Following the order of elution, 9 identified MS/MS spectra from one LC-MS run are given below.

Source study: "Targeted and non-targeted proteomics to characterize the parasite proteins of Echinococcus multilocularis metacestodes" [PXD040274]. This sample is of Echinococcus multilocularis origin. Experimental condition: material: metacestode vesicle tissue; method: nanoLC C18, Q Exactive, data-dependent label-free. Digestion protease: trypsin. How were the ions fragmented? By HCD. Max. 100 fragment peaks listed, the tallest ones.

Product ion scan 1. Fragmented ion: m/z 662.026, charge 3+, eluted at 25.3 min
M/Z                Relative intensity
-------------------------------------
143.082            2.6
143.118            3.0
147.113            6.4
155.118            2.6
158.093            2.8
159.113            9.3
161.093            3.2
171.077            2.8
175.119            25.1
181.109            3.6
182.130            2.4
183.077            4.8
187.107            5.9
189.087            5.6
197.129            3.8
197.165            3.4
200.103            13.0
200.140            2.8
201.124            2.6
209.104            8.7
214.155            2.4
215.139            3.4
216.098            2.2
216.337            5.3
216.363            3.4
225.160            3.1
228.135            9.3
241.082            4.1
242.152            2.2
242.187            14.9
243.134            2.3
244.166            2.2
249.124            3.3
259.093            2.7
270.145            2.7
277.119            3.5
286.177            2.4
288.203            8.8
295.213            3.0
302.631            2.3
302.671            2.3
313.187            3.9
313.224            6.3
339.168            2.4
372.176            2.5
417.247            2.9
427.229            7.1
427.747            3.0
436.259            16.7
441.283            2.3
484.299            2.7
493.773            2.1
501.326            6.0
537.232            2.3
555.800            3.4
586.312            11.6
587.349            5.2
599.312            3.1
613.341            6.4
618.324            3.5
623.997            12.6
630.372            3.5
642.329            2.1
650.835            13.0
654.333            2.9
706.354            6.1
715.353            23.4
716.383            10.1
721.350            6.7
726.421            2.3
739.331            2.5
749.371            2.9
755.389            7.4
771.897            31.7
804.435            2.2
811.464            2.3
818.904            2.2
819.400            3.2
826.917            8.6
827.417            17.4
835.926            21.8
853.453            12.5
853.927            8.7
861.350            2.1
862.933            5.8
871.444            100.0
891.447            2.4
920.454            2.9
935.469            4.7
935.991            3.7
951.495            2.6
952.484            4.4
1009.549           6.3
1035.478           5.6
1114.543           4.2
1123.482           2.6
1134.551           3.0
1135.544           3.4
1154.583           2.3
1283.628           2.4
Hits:
- LKAQLEEANDQIEAVRR at M+1, 0.99
Theoretical neutral mass: 1982.0545 Da; Backbone bonds with an ion: 12 of 16; Organism: Echinococcus multilocularis; Observed mass: 1983.056 Da (M+1 peak)
Fragment ions:
y15^2: 871.444
y13^2: 771.897
y1: 175.119
y12^2: 715.353
y14^2: 835.926
y14-NH3^2: 827.417
y7^2: 436.259
b2: 242.187
int(AQ): 200.103
y11^2: 650.835
y16^3: 623.997
y10^2: 586.312
y5-NH3: 613.341
b3: 313.224
y12-H2O^2: 706.354
y4: 501.326
y15-NH3^2: 862.933
int(EE-H2O): 241.082
int(AQL): 313.187
y5: 630.372
int(LE-CO): 215.139
b2-NH3: 225.160
b3-H2O: 295.213
y7-NH3^2: 427.747
y1-NH3: 158.093
int(KA): 200.140
y4-NH3: 484.299
int(EE): 259.093
int(LEE): 372.176
int(QL-CO): 214.155
y11-NH3: 1283.628
b4: 441.283
y6-NH3: 726.421
int(LE): 243.134
y10-NH3: 1154.583
int(QL): 242.152
y8^2: 493.773

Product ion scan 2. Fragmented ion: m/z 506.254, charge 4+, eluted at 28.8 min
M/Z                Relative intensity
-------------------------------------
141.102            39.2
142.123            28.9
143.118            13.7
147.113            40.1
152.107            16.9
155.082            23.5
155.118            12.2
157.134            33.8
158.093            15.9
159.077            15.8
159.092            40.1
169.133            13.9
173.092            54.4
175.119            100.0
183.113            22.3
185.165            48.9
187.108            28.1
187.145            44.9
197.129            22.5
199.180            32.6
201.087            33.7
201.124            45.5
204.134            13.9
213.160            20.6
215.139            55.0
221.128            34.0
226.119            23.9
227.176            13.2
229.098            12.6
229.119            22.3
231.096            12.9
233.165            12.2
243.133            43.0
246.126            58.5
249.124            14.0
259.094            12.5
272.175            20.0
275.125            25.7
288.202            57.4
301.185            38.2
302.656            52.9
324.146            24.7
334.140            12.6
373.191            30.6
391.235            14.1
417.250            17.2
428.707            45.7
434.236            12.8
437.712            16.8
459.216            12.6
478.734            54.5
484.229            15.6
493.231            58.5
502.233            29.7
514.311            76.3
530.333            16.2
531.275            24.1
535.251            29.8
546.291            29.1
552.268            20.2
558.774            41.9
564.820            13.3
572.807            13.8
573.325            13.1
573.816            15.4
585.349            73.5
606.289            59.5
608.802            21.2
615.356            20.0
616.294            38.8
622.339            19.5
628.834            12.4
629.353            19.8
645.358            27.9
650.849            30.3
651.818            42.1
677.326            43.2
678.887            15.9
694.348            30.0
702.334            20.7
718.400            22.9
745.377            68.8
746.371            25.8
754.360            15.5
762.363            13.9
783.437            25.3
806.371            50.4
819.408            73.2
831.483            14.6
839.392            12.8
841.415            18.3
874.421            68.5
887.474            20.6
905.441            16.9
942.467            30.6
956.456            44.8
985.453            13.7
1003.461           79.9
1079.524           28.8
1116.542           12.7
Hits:
- SGKFDAAEVIEEC[Carbamidomethyl]AGRPGK at M+1, 0.90
Theoretical neutral mass: 2019.9684 Da; Backbone bonds with an ion: 13 of 18; Organism: Echinococcus multilocularis; Observed mass: 2020.987 Da (M+1 peak)
Fragment ions:
y9: 1003.461
y5: 514.311
y6: 585.349
y7: 745.377
y8: 874.421
b6: 606.289
y9-H2O^2: 493.231
b8: 806.371
y8-H2O^2: 428.707
b7: 677.326
y10^2: 558.774
y1: 147.113
y3: 301.185
y7^2: 373.191
b5: 535.251
y9^2: 502.233
y2-NH3: 187.108
b9: 905.441
y8^2: 437.712
y2: 204.134
y9-H2O: 985.453
y10: 1116.542
int(FDA): 334.140

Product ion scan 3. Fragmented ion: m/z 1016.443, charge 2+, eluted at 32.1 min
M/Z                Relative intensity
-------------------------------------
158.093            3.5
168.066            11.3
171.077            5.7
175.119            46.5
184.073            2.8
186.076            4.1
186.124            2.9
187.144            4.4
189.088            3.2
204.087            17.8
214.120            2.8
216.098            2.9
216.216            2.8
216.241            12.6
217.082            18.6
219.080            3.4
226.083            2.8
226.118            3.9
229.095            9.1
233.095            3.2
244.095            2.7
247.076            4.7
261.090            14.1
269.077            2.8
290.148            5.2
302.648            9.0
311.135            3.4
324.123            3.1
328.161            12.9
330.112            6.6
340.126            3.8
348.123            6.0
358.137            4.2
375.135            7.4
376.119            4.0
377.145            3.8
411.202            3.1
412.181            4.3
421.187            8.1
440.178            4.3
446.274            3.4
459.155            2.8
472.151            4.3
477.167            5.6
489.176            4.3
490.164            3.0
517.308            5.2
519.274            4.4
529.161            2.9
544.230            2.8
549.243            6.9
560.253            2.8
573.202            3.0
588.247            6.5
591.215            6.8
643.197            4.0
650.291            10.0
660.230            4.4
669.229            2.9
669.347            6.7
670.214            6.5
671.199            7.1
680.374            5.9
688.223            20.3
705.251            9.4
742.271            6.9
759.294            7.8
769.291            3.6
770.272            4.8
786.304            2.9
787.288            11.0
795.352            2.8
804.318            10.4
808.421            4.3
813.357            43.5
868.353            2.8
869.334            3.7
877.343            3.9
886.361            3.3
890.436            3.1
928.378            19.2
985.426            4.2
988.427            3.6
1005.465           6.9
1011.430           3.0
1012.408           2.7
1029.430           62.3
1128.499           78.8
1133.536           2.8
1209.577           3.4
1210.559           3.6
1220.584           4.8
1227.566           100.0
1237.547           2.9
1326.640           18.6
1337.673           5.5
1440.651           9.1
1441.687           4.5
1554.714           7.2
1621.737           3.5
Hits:
- TDMENNVVVTDYTQMDR at M+1, 0.99
Theoretical neutral mass: 2029.8721 Da; Backbone bonds with an ion: 15 of 16; Organism: Echinococcus multilocularis; Observed mass: 2030.871 Da (M+1 peak)
Fragment ions:
y10: 1227.566
y9: 1128.499
y8: 1029.430
y1: 175.119
y6: 813.357
b6-NH3: 688.223
y7: 928.378
y11: 1326.640
b2: 217.082
int(ME): 261.090
int(NNV): 328.161
b7-NH3: 787.288
b7: 804.318
y5: 650.291
b6: 705.251
int(NN): 229.095
y3: 421.187
int(MEN): 375.135
y13: 1554.714
y4: 549.243
b5: 591.215
b3-H2O: 330.112
b3: 348.123
b4: 477.167
y2: 290.148
int(DM): 247.076
int(MENN): 489.176
b9-NH3: 985.426
int(ENN): 358.137
int(DME): 376.119
int(ENN-H2O): 340.126
y1-NH3: 158.093
int(DM-CO): 219.080
b8-NH3: 886.361
a2: 189.088
int(ME-CO): 233.095
b5-H2O: 573.202
y8-H2O: 1011.430
int(DMEN): 490.164
int(NV-CO): 186.124
int(EN-CO): 216.098
b7-H2O: 786.304
int(NV): 214.120
int(EN-H2O): 226.083
b4-H2O: 459.155
y6-H2O: 795.352
y8-NH3: 1012.408
int(EN): 244.095

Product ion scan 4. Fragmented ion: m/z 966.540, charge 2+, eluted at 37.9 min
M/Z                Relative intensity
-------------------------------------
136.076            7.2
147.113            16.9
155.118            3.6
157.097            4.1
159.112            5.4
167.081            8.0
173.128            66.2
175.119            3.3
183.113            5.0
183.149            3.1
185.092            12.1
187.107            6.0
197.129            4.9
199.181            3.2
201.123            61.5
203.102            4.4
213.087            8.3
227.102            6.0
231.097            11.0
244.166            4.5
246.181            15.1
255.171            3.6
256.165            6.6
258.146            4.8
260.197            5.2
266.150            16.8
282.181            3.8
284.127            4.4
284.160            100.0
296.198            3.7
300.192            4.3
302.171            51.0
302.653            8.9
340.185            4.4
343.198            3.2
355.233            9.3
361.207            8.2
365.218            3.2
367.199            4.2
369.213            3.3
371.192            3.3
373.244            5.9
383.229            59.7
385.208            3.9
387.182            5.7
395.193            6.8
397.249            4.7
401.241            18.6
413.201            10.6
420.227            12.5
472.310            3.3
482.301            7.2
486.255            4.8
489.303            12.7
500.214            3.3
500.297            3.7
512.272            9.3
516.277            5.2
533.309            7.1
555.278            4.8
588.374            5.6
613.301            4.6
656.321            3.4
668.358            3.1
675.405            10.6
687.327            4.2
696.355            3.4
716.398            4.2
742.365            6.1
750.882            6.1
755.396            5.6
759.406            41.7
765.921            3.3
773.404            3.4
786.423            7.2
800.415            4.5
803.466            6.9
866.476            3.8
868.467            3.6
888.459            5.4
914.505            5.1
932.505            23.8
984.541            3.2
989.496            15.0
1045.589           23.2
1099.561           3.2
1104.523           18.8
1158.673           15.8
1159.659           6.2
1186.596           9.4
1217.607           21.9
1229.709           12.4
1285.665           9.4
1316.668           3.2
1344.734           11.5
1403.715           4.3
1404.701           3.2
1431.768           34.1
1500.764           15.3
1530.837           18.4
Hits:
- SLTVVSDALIEQSVKDVK at M+1, 0.99
Theoretical neutral mass: 1930.0623 Da; Backbone bonds with an ion: 16 of 17; Organism: Echinococcus multilocularis; Observed mass: 1931.065 Da (M+1 peak)
Fragment ions:
b3-H2O: 284.160
a2: 173.128
b2: 201.123
b4-H2O: 383.229
b3: 302.171
y13: 1431.768
y8: 932.505
y9: 1045.589
b4: 401.241
y14: 1530.837
y1: 147.113
y10: 1158.673
y2: 246.181
y4: 489.303
y11: 1229.709
y12: 1344.734
y6: 675.405
y3: 361.207
b5-H2O: 482.301
y7: 803.466
int(VS): 187.107
a4: 373.244
y5: 588.374
b8-H2O: 755.396
int(VS-CO): 159.112
b2-H2O: 183.113
int(TVV): 300.192
int(TVV-H2O): 282.181
b8: 773.404
int(IEQ): 371.192
y14^2: 765.921
y3-H2O: 343.198

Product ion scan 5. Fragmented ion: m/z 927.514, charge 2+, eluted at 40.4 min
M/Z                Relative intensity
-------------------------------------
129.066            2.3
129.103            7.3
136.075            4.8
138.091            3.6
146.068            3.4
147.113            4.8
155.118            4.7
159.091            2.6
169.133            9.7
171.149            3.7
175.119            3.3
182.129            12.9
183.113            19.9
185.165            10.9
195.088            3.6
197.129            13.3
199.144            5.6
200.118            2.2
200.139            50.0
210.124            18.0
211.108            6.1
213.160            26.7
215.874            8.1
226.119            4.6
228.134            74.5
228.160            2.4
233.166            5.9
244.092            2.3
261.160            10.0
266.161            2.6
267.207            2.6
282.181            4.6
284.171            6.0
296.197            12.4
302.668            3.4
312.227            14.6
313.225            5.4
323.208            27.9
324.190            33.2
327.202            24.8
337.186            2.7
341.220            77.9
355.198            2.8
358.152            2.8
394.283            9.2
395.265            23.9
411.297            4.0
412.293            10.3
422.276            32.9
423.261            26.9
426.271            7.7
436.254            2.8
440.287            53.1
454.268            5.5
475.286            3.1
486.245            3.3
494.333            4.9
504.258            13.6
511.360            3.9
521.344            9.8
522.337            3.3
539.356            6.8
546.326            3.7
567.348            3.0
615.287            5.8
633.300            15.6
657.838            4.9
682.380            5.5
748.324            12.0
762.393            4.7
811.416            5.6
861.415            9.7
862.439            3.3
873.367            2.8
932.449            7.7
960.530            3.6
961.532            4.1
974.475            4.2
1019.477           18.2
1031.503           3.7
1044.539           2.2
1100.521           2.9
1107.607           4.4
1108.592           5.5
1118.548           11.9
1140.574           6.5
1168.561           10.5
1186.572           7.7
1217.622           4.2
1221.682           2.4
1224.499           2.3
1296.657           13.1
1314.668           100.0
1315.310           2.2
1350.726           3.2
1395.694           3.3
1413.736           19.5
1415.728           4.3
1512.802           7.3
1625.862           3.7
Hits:
- QVLVVPVVSALDEYGHK at M+1, 0.99
Theoretical neutral mass: 1852.0094 Da; Backbone bonds with an ion: 14 of 16; Organism: Echinococcus multilocularis; Observed mass: 1853.013 Da (M+1 peak)
Fragment ions:
y12: 1314.668
b3: 341.220
b2: 228.134
b4: 440.287
a2: 200.139
b3-NH3: 324.190
b4-H2O: 422.276
b3-H2O: 323.208
b4-NH3: 423.261
int(VL): 213.160
int(VVPV): 395.265
y13: 1413.736
y9: 1019.477
b2-H2O: 210.124
y5: 633.300
int(VLV): 312.227
y4: 504.258
int(VP): 197.129
y12-H2O: 1296.657
int(VVP): 296.197
y6: 748.324
y10: 1118.548
int(VL-CO): 185.165
a4: 412.293
b5-H2O: 521.344
int(VP-CO): 169.133
y7: 861.415
y8: 932.449
y1-H2O: 129.103
b5: 539.356
b2-NH3: 211.108
y2: 284.171
y5-H2O: 615.287
int(VV): 199.144
int(PVVSA): 454.268
a3: 313.225
y12^2: 657.838
immonium Y: 136.075
y1: 147.113
y11: 1217.622
int(VLVV): 411.297
a5: 511.360
int(VV-CO): 171.149
int(GH): 195.088
b5-NH3: 522.337
y4-H2O: 486.245
int(PVVSAL): 567.348
y10-H2O: 1100.521
int(YGH): 358.152
y2-H2O: 266.161

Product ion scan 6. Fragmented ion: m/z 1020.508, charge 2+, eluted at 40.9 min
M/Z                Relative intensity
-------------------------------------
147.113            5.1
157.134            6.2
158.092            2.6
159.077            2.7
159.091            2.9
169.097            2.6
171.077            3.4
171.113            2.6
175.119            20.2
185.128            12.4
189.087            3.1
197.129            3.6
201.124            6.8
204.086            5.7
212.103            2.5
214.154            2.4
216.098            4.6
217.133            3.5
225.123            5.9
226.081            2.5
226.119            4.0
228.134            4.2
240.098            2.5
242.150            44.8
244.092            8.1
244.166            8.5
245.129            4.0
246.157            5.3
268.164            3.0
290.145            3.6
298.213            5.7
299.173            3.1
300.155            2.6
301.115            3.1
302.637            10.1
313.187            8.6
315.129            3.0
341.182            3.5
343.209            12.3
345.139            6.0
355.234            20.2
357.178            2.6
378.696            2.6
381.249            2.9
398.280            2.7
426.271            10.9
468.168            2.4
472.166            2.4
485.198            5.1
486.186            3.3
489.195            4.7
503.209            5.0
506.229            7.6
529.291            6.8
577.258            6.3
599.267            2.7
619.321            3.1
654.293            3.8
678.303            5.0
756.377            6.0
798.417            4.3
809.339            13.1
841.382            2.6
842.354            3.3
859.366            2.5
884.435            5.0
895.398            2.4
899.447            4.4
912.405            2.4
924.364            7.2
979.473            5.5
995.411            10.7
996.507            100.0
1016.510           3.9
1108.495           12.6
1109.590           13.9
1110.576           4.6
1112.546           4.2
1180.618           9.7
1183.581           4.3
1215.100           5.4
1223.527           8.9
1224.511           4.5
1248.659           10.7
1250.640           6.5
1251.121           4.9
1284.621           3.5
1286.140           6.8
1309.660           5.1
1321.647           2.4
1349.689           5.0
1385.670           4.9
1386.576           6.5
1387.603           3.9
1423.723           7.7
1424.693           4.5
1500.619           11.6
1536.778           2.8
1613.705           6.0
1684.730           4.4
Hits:
- SATNELNEALPPSWWPAR at M+1, 0.99
Theoretical neutral mass: 2037.9908 Da; Backbone bonds with an ion: 12 of 17; Organism: Echinococcus multilocularis; Observed mass: 2039.001 Da (M+1 peak)
Fragment ions:
y8: 996.507
y1: 175.119
y9: 1109.590
y3: 343.209
y10: 1180.618
y12: 1423.723
y4: 529.291
int(TNE): 345.139
y8-NH3: 979.473
y2: 246.157
b5-H2O: 485.198
y11: 1309.660
b5: 503.209
y7: 899.447
b8-NH3: 842.354
b5-NH3: 486.186
int(NEA): 315.129
immonium W: 159.091
y13: 1536.778
b2: 159.077
b6-NH3: 599.267
int(NEL): 357.178
y1-NH3: 158.092
b8-H2O: 841.382
b8: 859.366
b9-H2O: 912.405

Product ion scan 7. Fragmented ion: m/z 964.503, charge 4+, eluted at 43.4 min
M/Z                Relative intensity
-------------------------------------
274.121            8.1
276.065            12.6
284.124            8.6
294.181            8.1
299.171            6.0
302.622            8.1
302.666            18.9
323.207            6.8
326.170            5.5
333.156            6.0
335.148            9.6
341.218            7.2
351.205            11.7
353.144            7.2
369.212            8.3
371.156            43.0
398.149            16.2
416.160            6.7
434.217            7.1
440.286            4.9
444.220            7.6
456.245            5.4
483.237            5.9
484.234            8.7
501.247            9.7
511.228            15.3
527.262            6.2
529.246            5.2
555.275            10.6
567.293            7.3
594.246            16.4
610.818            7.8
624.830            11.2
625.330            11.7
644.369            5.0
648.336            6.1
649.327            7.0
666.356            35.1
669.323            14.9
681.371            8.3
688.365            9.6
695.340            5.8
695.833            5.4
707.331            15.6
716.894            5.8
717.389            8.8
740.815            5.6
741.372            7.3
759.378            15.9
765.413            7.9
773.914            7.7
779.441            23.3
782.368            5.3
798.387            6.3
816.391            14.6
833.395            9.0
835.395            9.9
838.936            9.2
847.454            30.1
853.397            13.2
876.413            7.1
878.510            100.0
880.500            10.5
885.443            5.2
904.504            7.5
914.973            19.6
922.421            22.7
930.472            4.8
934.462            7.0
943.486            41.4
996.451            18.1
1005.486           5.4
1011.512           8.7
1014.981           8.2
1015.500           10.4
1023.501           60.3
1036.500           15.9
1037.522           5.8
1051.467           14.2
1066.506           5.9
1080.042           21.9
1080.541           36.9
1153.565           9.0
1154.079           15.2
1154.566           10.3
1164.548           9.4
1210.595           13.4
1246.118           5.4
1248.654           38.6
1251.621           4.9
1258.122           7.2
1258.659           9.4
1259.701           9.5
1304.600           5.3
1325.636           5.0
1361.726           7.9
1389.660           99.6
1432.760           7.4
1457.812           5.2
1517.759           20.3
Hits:
- LVSGATHIVPASDLANFLC[Carbamidomethyl]GPTIKPQLESQLC[Carbamidomethyl]VC[Carbamidomethyl]R at M+3, 0.99
Theoretical neutral mass: 3850.9532 Da; Backbone bonds with an ion: 21 of 34; Organism: Echinococcus multilocularis; Observed mass: 3853.983 Da (M+3 peak)
Fragment ions:
b9: 878.510
y11: 1389.660
y17^2: 1023.501
int(PASD): 371.156
y16^2: 943.486
b13: 1248.654
y18^2 isotope: 1080.541
b7: 666.356
b17^2: 847.454
b8: 779.441
y7: 922.421
y18^2: 1080.042
y12: 1517.759
y15^2: 914.973
y4: 594.246
y12^2: 759.378
y5: 707.331
y8: 1051.467
y20^2: 1210.595
b13^2 isotope: 625.330
b13^2: 624.830
int(PQLES): 555.275
y6: 835.395
int(QLC[Carbamidomethyl]V): 501.247
y2: 335.148
y9: 1164.548
b17-NH3^2: 838.936
y19^2: 1153.565
b14^2: 681.371
int(GPTI): 369.212
y17-NH3^2: 1014.981
int(LC[Carbamidomethyl]): 274.121
b14: 1361.726
b16^2: 773.914
b15: 1432.760
y3: 434.217
int(C[Carbamidomethyl]GPT): 416.160
b7-H2O: 648.336
int(LAN): 299.171
int(ANF): 333.156
y11^2: 695.340
b15^2: 716.894
y21^2: 1246.118
int(PTIK): 440.286

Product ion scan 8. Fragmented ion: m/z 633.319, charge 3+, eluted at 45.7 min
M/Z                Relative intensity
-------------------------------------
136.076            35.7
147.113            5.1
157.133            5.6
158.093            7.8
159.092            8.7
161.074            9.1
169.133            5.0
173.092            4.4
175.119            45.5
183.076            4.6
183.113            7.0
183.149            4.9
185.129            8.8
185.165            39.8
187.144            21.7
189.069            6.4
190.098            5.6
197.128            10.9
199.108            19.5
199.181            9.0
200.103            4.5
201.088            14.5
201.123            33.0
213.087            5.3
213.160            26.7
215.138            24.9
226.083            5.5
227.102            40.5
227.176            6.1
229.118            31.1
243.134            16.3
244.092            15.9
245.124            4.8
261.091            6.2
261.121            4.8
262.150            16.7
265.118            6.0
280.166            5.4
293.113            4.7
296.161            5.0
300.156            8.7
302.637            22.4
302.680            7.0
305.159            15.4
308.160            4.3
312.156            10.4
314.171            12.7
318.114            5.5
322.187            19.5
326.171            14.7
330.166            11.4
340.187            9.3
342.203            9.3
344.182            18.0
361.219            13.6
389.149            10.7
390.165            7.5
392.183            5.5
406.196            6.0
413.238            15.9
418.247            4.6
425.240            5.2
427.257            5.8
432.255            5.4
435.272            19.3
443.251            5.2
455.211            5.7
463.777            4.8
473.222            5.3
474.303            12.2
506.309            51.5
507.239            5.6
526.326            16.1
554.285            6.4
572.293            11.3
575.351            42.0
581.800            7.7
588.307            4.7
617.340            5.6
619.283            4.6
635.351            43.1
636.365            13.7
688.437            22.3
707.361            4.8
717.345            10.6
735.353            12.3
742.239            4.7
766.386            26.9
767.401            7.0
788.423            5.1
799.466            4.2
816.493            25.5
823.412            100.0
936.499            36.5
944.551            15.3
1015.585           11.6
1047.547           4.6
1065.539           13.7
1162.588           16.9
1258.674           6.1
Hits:
- VETLEYPELGMEAIFR at M+1, 0.99
Theoretical neutral mass: 1895.9339 Da; Backbone bonds with an ion: 14 of 15; Organism: Echinococcus multilocularis; Observed mass: 1896.935 Da (M+1 peak)
Fragment ions:
y7: 823.412
y4: 506.309
y1: 175.119
y5: 635.351
int(PE): 227.102
y8: 936.499
immonium Y: 136.076
a2: 201.123
b2: 229.118
y6: 766.386
int(TL): 215.138
int(TL-CO): 187.144
y2: 322.187
int(PE-CO): 199.108
y3: 435.272
int(ETL): 344.182
y10: 1162.588
int(LE): 243.134
y2-NH3: 305.159
int(ETL-H2O): 326.171
int(EA): 201.088
y9: 1065.539
int(EAI): 314.171
b6: 735.353
b3: 330.166
b5: 572.293
int(TL-H2O): 197.128
int(GMEA): 389.149
b6-H2O: 717.345
b3-H2O: 312.156
int(PEL): 340.187
int(GM-CO): 161.074
int(AI): 185.129
int(ELG): 300.156
y1-NH3: 158.093
y10^2: 581.800
int(EYP): 390.165
b5-H2O: 554.285
int(GM): 189.069
int(ME): 261.091
int(EY-CO): 265.118
int(LEY): 406.196
y5-H2O: 617.340
int(AI-CO): 157.133
int(GME): 318.114
int(ETLE): 473.222
b4-H2O: 425.240
b4: 443.251
int(EAI-H2O): 296.161
a6: 707.361
int(YP): 261.121
int(EY): 293.113
int(EA-H2O): 183.076
y3-NH3: 418.247
int(EA-CO): 173.092

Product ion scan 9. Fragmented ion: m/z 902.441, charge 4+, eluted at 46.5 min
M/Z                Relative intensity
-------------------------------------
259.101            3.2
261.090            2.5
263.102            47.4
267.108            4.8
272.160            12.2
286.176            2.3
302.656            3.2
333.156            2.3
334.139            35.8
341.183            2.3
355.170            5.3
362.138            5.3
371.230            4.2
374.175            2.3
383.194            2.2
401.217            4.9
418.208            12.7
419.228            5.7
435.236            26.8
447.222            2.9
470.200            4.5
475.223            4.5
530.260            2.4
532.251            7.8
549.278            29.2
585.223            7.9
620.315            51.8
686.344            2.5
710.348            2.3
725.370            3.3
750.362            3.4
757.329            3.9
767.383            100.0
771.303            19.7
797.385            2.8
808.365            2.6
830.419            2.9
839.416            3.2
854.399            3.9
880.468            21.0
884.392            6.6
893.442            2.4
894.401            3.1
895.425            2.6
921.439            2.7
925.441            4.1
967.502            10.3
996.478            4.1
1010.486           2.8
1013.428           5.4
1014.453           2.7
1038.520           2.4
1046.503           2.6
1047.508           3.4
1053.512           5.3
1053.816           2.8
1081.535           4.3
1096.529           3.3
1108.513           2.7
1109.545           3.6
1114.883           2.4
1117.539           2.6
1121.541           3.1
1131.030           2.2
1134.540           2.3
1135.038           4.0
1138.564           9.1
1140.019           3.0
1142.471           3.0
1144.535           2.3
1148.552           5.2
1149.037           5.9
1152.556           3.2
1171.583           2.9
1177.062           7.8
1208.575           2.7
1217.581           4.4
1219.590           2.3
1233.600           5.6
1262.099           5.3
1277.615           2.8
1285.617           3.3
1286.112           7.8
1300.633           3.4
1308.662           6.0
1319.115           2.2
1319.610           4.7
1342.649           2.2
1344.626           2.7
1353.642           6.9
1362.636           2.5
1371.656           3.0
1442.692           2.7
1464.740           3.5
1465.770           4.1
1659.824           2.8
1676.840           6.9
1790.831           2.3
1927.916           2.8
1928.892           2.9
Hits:
- FDALTMELLHEAAYGQHPDGVGLGNSLFANPYR at M+3, 0.99
Theoretical neutral mass: 3602.7253 Da; Backbone bonds with an ion: 23 of 32; Organism: Echinococcus multilocularis; Observed mass: 3605.735 Da (M+3 peak)
Fragment ions:
y6: 767.383
y5: 620.315
b2: 263.102
b3: 334.139
y4: 549.278
y3: 435.236
y7: 880.468
y3-NH3: 418.208
y8: 967.502
y10: 1138.564
b22^2: 1177.062
y24^2 isotope: 1286.112
y4-NH3: 532.251
b12-H2O: 1353.642
y16: 1676.840
y12: 1308.662
a4: 419.228
b23^2: 1233.600
b24^2: 1262.099
int(TME): 362.138
b21^2: 1148.552
int(HE): 267.108
b25^2 isotope: 1319.610
int(LTME): 475.223
y9: 1081.535
y14: 1464.740
y6-NH3: 750.362
b11: 1300.633
y24^2: 1285.617
y22^2: 1152.556
y10-NH3: 1121.541
b12: 1371.656
b21-NH3^2: 1140.019
b4: 447.222
b10: 1171.583
y16-NH3^2: 830.419
y16-NH3: 1659.824
b17: 1927.916
b13: 1442.692
y23-NH3^2: 1208.575
y21-NH3^2: 1108.513
b8: 921.439
b7: 808.365
b12^2: 686.344
b26^2: 1362.636
int(ME): 261.090
a8: 893.442
b5-H2O: 530.260
int(FAN): 333.156
int(MEL): 374.175
b16: 1790.831
int(ALT): 286.176
b25^2: 1319.115